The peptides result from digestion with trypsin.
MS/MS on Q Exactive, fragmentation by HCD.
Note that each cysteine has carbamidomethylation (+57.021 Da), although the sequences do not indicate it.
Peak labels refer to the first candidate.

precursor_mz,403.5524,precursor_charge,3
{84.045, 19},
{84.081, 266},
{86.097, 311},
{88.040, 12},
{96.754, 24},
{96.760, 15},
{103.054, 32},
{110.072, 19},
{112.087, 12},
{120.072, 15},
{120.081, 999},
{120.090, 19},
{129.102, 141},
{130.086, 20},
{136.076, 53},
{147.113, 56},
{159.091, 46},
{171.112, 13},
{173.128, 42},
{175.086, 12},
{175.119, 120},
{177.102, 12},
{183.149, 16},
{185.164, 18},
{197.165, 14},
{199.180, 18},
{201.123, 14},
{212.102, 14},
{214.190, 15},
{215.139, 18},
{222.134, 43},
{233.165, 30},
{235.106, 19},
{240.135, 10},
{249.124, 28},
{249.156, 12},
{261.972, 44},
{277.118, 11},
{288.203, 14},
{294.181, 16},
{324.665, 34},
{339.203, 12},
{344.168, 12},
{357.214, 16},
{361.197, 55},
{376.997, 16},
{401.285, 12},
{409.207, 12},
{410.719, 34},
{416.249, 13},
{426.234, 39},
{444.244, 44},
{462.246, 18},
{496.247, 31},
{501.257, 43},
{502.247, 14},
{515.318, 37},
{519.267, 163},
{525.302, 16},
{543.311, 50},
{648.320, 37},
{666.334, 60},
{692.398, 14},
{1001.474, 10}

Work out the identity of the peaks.
y1 +R at 175.119, y2 +W at 361.197, y3 +T at 462.246, y4 +G at 519.267, y5 +F at 666.334, b3 +KLD at 357.214, b4 +S at 444.244, b5 +V at 543.311, y2-NH3 at 344.168, y4-H2O at 501.257, y5-H2O at 648.320, y5-H2O++ at 324.665, b3-H2O at 339.203, b4-H2O at 426.234, b5-H2O at 525.302, a2 at 214.190, a4 at 416.249, a5 at 515.318, Imm-K-NH3 at 84.081, Imm-L/I at 86.097, Imm-D at 88.040, Imm-R-NH3 at 112.087, Imm-F at 120.081, Imm-W at 159.091

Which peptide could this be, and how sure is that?
KLDSVFGTWR - 0.99

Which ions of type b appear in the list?
b3, b4 and b5.

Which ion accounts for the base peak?
m/z: 120.081 | Ion: Imm-F | Description: the immonium ion of phenylalanine

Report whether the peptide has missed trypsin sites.
Cleavage was missed after K1, for a total of 1.

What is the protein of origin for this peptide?
Large ribosomal subunit protein uL4 C-terminal domain-containing protein (TRIADDRAFT_63312, B3RZ62, Trichoplax adhaerens), residues 236 to 245.